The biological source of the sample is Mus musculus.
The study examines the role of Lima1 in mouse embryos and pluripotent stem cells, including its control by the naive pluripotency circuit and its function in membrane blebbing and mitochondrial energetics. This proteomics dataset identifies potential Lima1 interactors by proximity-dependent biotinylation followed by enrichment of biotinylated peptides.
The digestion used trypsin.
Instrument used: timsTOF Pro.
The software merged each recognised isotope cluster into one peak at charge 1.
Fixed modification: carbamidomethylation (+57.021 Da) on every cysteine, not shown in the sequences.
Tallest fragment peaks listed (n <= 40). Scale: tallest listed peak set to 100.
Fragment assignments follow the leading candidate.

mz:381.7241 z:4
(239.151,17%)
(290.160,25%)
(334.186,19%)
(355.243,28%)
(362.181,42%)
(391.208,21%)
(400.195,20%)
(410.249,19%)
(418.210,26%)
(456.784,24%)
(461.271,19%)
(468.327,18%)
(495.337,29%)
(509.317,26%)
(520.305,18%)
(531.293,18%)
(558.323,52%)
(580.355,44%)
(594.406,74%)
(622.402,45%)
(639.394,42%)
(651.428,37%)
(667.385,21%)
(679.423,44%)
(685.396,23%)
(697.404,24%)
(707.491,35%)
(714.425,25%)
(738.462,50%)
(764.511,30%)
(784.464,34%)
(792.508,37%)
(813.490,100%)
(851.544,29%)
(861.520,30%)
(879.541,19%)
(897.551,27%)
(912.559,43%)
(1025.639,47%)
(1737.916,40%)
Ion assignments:
355.243 int(VVR)
410.249 int(VRPG)
456.784 y9++
461.271 y5
468.327 int(LVVR)
558.323 y6
697.404 y7-NH3
714.425 y7
813.490 y8
912.559 y9
1025.639 y10
Candidate peptides:
1. M[+15.9949]LTHLVVRPGLGSK (prob. 0.99)
Modifications: oxidation on M1
Elemental formula: C67H118N20O18S
Theoretical neutral mass: 1522.8654 Da
Precursor mass error: +1.3 ppm
Explained intensity: 30%
Bonds covered: 6 of 13
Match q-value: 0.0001
Observed mass: 1522.867 Da
Peptide ends: one end was not made by the enzyme